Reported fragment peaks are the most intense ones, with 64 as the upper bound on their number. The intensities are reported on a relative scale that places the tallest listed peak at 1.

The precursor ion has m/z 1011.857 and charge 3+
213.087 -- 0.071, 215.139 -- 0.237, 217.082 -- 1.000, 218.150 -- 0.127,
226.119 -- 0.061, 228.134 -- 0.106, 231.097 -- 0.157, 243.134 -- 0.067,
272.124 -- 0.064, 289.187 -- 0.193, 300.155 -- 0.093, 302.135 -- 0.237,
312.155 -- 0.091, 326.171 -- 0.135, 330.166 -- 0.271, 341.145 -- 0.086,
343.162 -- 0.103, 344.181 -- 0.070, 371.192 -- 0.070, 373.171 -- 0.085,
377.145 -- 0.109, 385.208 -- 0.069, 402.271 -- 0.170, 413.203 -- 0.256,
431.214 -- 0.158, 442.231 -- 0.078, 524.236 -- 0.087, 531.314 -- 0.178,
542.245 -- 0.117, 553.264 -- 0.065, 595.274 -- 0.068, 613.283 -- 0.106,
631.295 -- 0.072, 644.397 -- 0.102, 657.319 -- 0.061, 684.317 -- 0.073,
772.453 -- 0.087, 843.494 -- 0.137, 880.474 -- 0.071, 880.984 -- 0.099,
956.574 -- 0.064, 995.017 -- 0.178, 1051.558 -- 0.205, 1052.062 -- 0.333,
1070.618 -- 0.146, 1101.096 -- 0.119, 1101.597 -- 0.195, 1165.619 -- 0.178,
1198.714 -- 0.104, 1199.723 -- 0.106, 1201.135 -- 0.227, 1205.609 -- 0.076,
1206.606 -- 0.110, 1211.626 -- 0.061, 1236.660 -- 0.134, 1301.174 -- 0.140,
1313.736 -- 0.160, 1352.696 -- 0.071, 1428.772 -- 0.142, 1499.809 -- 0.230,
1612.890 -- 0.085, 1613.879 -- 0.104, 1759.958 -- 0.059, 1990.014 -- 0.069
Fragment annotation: none
Rank 1: no reliable match

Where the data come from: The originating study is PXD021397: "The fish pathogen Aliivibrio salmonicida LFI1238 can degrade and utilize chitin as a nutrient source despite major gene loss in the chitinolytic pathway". Organism(s): Aliivibrio salmonicida LFI1238. The digesting enzyme was trypsin. Acquisition details: instrument Q Exactive, fragmentation HCD.